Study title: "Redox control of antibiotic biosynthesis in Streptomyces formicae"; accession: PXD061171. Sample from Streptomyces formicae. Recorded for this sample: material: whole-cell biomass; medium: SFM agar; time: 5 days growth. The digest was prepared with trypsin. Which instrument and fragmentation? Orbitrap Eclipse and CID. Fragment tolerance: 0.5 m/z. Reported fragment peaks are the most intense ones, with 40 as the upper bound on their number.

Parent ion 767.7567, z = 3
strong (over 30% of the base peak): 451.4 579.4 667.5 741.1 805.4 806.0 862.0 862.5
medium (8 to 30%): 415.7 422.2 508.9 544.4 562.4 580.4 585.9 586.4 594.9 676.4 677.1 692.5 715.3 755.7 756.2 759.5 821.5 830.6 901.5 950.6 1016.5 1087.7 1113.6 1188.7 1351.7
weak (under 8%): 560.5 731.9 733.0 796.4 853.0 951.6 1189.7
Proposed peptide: [+304.2071]-LAAAGAAADATYEEIQK[+304.2071]
Conf.: very high
Modifications: a TMTpro tag on the N-terminus and a TMTpro tag on K17
Molecular formula: C89[13C]14H167N21[15N]4O33
Monoisotopic mass: 2300.2509 Da
Mass error: -1.2 ppm
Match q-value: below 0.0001
Organism: Streptomyces formicae
Interpreted peaks: b7^2 at 415.7 | y1 at 451.4 | b9^2 at 508.9 | b10^2 at 544.4 | b3 at 560.5 | y2-NH3 at 562.4 | y2 at 579.4 | y2 M+1 at 580.4 | b11-H2O^2 at 585.9 | b11^2 at 594.9 | b12-H2O^2 at 667.5 | b12^2 at 676.4 | y3 at 692.5 | b13-H2O^2 at 731.9 | b13^2 at 741.1 | b6 at 759.5 | b14-H2O^2 at 796.4 | b14^2 at 805.4 | y4 at 821.5 | b7 at 830.6 | b15-H2O^2 at 853.0 | b15^2 at 862.0 | b8 at 901.5 | y5 at 950.6 | y5 M+1 at 951.6 | b9 at 1016.5 | b10 at 1087.7 | y6 at 1113.6 | b11 at 1188.7 | b11 M+1 at 1189.7 | b12 at 1351.7